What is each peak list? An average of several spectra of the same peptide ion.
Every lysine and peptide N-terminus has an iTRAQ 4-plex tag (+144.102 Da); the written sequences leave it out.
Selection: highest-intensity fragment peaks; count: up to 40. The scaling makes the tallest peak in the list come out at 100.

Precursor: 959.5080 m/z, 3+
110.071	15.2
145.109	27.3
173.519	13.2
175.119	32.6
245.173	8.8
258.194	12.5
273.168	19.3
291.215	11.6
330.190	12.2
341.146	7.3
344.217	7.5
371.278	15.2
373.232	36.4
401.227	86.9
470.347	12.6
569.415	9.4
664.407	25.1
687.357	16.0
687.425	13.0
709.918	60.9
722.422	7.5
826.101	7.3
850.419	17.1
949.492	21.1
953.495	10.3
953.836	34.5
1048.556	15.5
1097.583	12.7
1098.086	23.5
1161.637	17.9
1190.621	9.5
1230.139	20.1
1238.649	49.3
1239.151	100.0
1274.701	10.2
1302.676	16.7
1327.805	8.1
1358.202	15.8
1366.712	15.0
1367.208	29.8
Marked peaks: 110.071 (immonium H), 145.109 (intact tag), 175.119 (y1), 245.173 (a1), 273.168 (b1), 330.190 (b2), 344.217 (y6++), 373.232 (a3), 401.227 (b3), 664.407 (y12++), 687.425 (y6), 826.101 (y25+++), 953.836 (p-NH3+++), 1097.583 (y22++), 1098.086 (y22++ isotope), 1230.139 (b25++), 1238.649 (y25++), 1239.151 (y25++ isotope), 1302.676 (y27++), 1327.805 (y12)
Possible sequences:
#1 QGAPGQGGGGGLSHEDTLALLEGLVSRR 90%
Elemental formula: C118[13C]3H202N39[15N]O41
Calculated monoisotopic mass: 2875.5022 Da
Intensity explained: 63%
Cleavages seen: 8 of 27

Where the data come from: The analysed material came from Plasmodium falciparum. Ions fragmented via HCD.